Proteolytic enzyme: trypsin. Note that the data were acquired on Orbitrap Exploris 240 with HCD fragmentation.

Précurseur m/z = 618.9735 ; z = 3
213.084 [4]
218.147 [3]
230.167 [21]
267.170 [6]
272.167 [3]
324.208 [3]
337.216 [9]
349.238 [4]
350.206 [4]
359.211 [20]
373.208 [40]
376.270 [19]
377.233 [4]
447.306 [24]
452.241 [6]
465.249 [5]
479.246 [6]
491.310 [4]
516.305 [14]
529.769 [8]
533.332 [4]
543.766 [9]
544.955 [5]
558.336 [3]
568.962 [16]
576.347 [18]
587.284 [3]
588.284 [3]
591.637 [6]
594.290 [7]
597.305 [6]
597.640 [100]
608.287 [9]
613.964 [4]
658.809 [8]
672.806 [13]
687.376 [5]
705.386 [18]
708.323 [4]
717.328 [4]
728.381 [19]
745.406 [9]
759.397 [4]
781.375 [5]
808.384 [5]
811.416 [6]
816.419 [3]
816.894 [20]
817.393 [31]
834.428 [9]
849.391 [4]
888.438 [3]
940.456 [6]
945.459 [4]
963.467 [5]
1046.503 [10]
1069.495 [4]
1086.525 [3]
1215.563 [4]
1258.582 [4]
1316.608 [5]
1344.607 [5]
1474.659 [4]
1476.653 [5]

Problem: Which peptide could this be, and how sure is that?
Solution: [+229.1629]-FRPDM[+15.9949]EEEEAK[+229.1629] (99%)

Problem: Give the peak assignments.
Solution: precursor-CH4SO+++ at 597.640, b(4)++ at 373.208, y(2) at 447.306, cleaved tag at 230.167, b(4)-NH3 at 728.381, y(1) at 376.270, y(4) at 705.386, y(3) at 576.347, b(2)-NH3 at 516.305, y(7)-CH4SO at 1046.503, b(4) at 745.406, y(5) at 834.428, b(2)++ at 267.170, b(9)-CH4SO at 1344.607, y(4)-H2O at 687.376, y(6) at 963.467, a(1) at 349.238, y(9)-CH4SO at 1258.582, b(8)-CH4SO at 1215.563, y(6)-H2O at 945.459, b(1) at 377.233, b(2) at 533.332, y(3)-H2O at 558.336, y(5)-H2O at 816.419, b(7)-CH4SO at 1086.525

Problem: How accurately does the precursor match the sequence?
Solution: m/z (calc) = 618.9818; error = -13.4 ppm.